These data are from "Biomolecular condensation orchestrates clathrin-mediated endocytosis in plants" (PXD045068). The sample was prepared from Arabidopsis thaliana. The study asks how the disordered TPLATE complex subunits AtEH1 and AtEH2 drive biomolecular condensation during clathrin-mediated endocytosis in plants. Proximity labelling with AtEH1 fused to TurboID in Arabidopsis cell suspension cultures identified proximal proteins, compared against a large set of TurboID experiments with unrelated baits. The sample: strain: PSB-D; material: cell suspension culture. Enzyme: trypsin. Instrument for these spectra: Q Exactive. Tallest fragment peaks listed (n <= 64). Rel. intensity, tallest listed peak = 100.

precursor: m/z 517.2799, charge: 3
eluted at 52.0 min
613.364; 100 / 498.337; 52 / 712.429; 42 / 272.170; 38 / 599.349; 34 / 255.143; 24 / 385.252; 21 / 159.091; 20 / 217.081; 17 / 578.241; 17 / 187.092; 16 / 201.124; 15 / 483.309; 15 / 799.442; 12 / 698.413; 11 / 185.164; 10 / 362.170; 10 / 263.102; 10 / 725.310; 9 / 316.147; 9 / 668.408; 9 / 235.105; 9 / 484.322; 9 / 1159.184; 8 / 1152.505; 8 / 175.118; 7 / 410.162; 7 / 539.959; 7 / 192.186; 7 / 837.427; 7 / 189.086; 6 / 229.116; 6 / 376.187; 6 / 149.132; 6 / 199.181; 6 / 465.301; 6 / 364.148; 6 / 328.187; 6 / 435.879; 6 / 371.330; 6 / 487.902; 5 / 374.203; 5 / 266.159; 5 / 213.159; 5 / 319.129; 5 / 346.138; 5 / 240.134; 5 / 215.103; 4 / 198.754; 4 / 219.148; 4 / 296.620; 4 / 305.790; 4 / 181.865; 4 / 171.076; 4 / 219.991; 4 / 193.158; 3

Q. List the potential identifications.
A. TDVFDFLVDIIPR
Match probability: 0.99

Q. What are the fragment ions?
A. y1 175.12; internal LV-CO 185.16; a2 189.09; internal DI-CO 201.12; internal LV 213.16; internal DV 215.10; b2 217.08; internal DI 229.12; internal FD-CO 235.11; y2-NH3 255.14; internal FD 263.10; y2 272.17; b3 316.15; internal LVD 328.19; internal DVF 362.17; internal DFL 376.19; y3 385.25; y4 498.34; b5 578.24; y5 613.36; y6 712.43; b6 725.31

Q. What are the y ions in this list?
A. y1, y2, y3, y4, y5 and y6.

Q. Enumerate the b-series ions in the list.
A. b2, b3, b5 and b6.